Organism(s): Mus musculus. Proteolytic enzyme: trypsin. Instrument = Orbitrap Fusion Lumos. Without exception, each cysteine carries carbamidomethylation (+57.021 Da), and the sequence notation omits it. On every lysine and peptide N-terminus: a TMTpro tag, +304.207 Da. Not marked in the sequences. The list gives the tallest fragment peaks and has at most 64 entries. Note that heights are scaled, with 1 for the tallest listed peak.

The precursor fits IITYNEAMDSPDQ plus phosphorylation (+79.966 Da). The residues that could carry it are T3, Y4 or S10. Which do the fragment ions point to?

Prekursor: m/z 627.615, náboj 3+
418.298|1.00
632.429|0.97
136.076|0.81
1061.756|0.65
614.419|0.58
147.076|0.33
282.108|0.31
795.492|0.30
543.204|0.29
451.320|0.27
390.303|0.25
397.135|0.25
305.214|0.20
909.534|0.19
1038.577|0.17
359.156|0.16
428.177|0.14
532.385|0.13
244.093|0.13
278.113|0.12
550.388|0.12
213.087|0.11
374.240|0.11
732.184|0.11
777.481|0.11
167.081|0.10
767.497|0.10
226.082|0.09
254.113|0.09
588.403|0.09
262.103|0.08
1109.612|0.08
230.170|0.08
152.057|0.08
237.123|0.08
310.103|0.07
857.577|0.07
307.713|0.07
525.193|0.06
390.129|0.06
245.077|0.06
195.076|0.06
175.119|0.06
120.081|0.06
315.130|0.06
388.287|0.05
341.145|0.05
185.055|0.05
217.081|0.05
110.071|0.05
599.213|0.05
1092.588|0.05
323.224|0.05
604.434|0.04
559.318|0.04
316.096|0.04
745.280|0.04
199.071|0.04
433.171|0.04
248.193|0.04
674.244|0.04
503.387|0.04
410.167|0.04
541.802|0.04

There is a fit between b4 at 795.492, b5 at 909.534 and b6 at 1038.577 and S10, and none between b4 at 795.492, b5 at 909.534 and b6 at 1038.577 and Y4. The modification must be on S10, not on T3, to fit b3 at 632.429, b4 at 795.492 and b5 at 909.534. The site is S10, and the peptide is written IITYNEAMDS[Phospho]PDQ.

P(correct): 99%
Annotation:
- imm Y, 136.076
- y1, 147.076
- int(PD), 213.087
- y2-H2O, 244.093
- y2-NH3, 245.077
- y2, 262.103
- int(YN), 278.113
- intact tag, 305.214
- int(NEA), 315.130
- y3-H2O, 341.145
- y3, 359.156
- a1, 390.303
- b1, 418.298
- y4-H3PO4, 428.177
- a2, 503.387
- y5-H3PO4, 543.204
- a3, 604.434
- b3-H2O, 614.419
- b3, 632.429
- y6-H3PO4, 674.244
- y7-H3PO4, 745.280
- a4, 767.497
- b4-H2O, 777.481
- b4, 795.492
- b5, 909.534
- b6, 1038.577
- b7-NH3, 1092.588
- b7, 1109.612